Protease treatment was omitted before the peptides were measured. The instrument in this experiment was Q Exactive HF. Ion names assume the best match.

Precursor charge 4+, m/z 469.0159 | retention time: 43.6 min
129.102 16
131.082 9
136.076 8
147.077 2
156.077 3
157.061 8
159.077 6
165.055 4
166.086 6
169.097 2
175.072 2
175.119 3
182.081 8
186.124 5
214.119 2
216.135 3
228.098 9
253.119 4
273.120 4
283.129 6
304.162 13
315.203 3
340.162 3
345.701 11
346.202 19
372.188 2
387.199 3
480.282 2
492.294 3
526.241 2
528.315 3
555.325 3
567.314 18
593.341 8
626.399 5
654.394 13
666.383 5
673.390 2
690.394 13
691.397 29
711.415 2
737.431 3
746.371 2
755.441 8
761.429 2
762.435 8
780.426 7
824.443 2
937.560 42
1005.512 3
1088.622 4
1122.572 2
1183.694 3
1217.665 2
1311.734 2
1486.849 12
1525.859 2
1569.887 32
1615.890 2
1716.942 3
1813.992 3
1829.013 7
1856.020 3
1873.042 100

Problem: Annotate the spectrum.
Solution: y1 at 175.119; y2 at 304.162; y8 at 1005.512; y10 at 1217.665; y12 at 1486.849; y13 at 1615.890; b3 at 387.199; b9 at 1088.622; b10++ at 593.341; b13 at 1569.887; y7-H2O at 824.443; p at 1873.042; imm(Y) at 136.076

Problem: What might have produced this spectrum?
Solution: TRELRVLYGPRLDER
Assignment confidence: 99%
Probable second peptide in the scan: SANVSKVSF (2+, m/z 469.75): b2 at 159.077; y1 at 166.086; y2 at 253.119; b3 at 273.120; b4 at 372.188; y4 at 480.282; y5 at 567.314; y6 at 666.383; y7 at 780.426